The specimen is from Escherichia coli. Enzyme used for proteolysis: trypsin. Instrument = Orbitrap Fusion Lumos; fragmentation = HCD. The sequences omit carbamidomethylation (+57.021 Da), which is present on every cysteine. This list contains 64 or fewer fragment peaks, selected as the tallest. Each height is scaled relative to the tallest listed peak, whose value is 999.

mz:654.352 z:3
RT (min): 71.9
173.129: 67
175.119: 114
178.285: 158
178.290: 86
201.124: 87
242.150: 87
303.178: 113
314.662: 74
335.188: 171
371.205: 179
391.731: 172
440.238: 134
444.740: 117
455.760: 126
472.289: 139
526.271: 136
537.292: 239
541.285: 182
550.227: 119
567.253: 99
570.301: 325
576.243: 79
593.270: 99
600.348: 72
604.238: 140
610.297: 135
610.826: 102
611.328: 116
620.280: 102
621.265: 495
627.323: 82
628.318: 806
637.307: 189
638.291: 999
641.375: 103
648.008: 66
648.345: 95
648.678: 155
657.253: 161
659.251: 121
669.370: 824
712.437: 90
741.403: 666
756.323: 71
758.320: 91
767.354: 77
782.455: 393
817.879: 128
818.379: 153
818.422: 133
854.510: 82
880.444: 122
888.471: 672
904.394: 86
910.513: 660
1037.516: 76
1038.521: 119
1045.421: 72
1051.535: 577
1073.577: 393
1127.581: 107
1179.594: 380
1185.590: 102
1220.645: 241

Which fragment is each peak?
175.119,y1 +R
303.178,y3 +GA
440.238,y4 +H
541.285,y5 +T
628.318,y6 +S
314.662,y6²⁺
741.403,y7 +I
371.205,y7²⁺
888.471,y8 +F
444.740,y8²⁺
1051.535,y9 +Y
526.271,y9²⁺
1179.594,y10 +Q
570.301,b5
669.370,b6 +V
335.188,b6²⁺
782.455,b7 +L
391.731,b7²⁺
910.513,b8 +Q
455.760,b8²⁺
1073.577,b9 +Y
537.292,b9²⁺
1220.645,b10 +F
610.826,b10²⁺
641.375,a6
648.345,precursor-H2O³⁺
648.678,precursor-NH3³⁺
173.129,internal IS-CO
201.124,internal IS
242.150,internal LQ
611.328,b10²⁺+i

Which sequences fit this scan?
REGLNVLQYFISTHGAR
Conf.: secure, 99%

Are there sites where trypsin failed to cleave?
The sequence shows 1: after R1.

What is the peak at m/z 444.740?
Ion: y8²⁺. m/z: 444.740. Corresponds to the last 8 residues (FISTHGAR), charge 2+.

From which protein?
DNA-directed RNA polymerase subunit beta' (rpoC, P0A8T8), residues 764 to 780.